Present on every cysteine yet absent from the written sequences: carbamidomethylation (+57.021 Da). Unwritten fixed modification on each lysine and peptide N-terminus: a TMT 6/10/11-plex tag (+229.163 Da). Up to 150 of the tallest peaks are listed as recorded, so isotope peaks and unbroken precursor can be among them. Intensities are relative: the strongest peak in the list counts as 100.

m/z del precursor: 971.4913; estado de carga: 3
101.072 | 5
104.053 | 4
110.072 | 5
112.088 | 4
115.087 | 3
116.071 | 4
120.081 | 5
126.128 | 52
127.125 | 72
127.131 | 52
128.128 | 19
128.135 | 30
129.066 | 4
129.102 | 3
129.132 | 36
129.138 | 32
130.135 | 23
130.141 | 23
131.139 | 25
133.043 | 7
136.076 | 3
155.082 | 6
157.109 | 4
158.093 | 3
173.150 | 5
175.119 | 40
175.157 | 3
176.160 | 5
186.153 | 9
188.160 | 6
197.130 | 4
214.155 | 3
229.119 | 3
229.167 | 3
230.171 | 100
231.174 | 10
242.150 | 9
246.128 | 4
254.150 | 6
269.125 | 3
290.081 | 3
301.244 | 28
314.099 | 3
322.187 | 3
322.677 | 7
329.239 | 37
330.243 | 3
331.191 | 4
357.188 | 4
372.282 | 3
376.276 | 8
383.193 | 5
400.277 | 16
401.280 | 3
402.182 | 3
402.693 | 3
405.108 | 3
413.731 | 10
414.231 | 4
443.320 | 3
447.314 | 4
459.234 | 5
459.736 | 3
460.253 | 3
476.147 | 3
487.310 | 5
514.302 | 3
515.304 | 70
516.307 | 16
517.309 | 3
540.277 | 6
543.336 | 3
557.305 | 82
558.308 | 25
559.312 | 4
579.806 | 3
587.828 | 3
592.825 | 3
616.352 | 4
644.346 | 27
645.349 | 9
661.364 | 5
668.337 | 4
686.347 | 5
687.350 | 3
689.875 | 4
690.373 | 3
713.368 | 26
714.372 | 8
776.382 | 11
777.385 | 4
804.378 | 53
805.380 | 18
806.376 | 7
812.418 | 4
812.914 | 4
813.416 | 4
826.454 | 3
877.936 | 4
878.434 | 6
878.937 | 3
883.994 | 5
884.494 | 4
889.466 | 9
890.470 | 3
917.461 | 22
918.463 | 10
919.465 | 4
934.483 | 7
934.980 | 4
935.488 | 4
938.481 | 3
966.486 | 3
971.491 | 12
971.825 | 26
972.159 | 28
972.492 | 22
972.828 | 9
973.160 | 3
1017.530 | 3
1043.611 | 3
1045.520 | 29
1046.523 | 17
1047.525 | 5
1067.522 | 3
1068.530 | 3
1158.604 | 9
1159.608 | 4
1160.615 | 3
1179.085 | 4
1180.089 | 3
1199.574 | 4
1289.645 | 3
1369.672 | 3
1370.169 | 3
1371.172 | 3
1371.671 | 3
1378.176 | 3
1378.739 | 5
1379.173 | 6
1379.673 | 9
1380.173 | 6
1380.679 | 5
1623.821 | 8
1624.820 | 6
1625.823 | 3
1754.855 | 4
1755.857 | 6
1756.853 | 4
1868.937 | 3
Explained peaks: 175.119 [y1 +R]; 460.253 [y4 +GVE]; 557.305 [y5 +P]; 686.347 [y6 +E]; 1043.611 [y7 +K]; 587.828 [y8++ +M]; 661.364 [y9++ +F]; 1378.739 [y10 +G]; 689.875 [y10++]; 1623.821 [y13 +GGM]; 812.418 [y13++]; 1754.855 [y14 +M]; 877.936 [y14++]; 934.483 [y15++ +I]; 329.239 [b1 +V]; 400.277 [b2 +A]; 515.304 [b3 +D]; 644.346 [b4 +E]; 804.378 [b5 +C]; 917.461 [b6 +I]; 1045.520 [b7 +Q]; 1158.604 [b8 +I]; 1289.645 [b9 +M]; 1369.672 [b21++]; 157.109 [y1-H2O]; 158.093 [y1-NH3]; 540.277 [y5-NH3]; 668.337 [y6-H2O]; 301.244 [a1]; 372.282 [a2]; 487.310 [a3]; 616.352 [a4]; 776.382 [a5]; 889.466 [a6]; 1017.530 [a7]; 971.491 [parent+++]; 155.082 [int PG]; 214.155 [int IQ-CO]; 229.119 [int VE]; 242.150 [int IQ]; 254.150 [int PGV]; 290.081 [int EC]; 383.193 [int EPGV]; 402.182 [int CIQ]; 405.108 [int DEC]; 476.147 [int ADEC]; 101.072 [imm Q]; 104.053 [imm M]; 112.088 [imm R-NH3]; 120.081 [imm F]; 133.043 [imm C(cam)]; 230.171 [whole tag]; 126.128 [reporter ion]; 127.125 [reporter ion]; 127.131 [reporter ion]; 128.128 [reporter ion]; 128.135 [reporter ion]; 129.132 [reporter ion]; 129.138 [reporter ion]; 130.135 [reporter ion]; 130.141 [reporter ion]; 131.139 [reporter ion]; 231.174 [whole tag iso1]; 330.243 [b1 iso1]; 401.280 [b2 iso1]; 516.307 [b3 iso1]; 517.309 [b3 iso2]; 558.308 [y5 iso1]; 559.312 [y5 iso2]; 645.349 [b4 iso1]; 687.350 [y6 iso1]; 690.373 [y10++ iso1]; 777.385 [a5 iso1]; 805.380 [b5 iso1]; 806.376 [b5 iso2]; 812.914 [y13++ iso1]; 813.416 [y13++ iso2]; 878.434 [y14++ iso1]; 878.937 [y14++ iso2]; 890.470 [a6 iso1]; 918.463 [b6 iso1]; 919.465 [b6 iso2]; 934.980 [y15++ iso1]; 935.488 [y15++ iso2]; 971.825 [parent+++ iso1]; 972.159 [parent+++ iso2]; 972.492 [parent+++ iso3]; 1046.523 [b7 iso1]; 1047.525 [b7 iso2]; 1159.608 [b8 iso1]; 1160.615 [b8 iso2]; 1370.169 [b21++ iso1]; 1624.820 [y13 iso1]; 1625.823 [y13 iso2]; 1755.857 [y14 iso1]; 1756.853 [y14 iso2]
ID: VADECIQIMGGMGFMKEPGVER
Probability: 99%
Modifications: only the fixed ones
Chemical formula: C119[13C]8H208N30[15N]2O37S4
Theoretical neutral mass: 2911.4470 Da
Mass error: +1.7 ppm
Cleavages seen: 17 of 21
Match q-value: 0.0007
Source protein: Very long-chain specific acyl-CoA dehydrogenase, mitochondrial (Acadvl, P50544)
Stretches of unproven order: G10-M12, G19-E21

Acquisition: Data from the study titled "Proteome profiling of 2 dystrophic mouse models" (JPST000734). Origin (species): Mus musculus. Conditions of this sample: strain: C57BL/6 background; material: tibialis anterior muscle; health: mixed: healthy and Duchenne muscular dystrophy models; multiplexed genotypes: wild type, mdx, mdx52 (3 mice each); fraction: IEF fraction 43. The peptides result from digestion with trypsin. The spectra come from Q Exactive, and fragmentation was by HCD.